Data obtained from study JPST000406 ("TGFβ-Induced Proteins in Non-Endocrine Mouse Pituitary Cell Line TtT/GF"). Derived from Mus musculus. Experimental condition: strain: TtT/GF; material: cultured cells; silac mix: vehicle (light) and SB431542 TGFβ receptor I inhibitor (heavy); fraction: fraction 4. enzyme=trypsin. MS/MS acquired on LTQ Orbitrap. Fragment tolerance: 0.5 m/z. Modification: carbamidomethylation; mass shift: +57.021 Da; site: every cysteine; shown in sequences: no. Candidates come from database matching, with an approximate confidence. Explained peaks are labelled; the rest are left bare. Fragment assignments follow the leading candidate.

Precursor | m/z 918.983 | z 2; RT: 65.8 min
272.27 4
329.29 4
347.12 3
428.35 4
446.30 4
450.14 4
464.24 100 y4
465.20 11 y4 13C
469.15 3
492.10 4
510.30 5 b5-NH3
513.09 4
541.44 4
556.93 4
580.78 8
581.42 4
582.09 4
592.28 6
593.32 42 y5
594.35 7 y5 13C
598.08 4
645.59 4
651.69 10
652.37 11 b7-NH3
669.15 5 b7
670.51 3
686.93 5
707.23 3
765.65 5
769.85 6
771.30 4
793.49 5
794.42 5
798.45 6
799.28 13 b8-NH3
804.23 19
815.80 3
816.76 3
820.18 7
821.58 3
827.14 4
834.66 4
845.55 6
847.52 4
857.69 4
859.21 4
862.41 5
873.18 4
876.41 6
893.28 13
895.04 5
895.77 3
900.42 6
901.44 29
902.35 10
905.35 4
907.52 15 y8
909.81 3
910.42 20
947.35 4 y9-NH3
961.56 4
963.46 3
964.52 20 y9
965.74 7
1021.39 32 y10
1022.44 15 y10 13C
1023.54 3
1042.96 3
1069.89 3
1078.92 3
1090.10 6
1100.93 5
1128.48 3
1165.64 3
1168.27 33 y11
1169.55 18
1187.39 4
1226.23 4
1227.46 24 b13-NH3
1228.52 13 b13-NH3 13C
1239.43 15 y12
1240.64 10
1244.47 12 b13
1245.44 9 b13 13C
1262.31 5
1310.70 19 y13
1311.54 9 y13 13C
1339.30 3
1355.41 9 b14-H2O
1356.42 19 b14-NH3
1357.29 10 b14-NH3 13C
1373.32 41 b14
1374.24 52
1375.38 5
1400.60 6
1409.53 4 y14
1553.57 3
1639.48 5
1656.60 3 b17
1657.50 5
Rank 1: QLGEVAAFGGSNIEPSVR(+6.02)
Match confidence: confident
Molecular formula: C73[13C]6H127N23O27
Calculated monoisotopic mass: 1835.9473 Da
Intensity explained: 52%
Cleavages seen: 10 of 17
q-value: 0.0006
From protein: Utrophin (Utrn, E9Q6R7)
Protein's organism: Mus musculus
Observed mass: 1835.951 Da
Residues whose order the peaks leave open: Q1-E4, S11-I13, P15-V17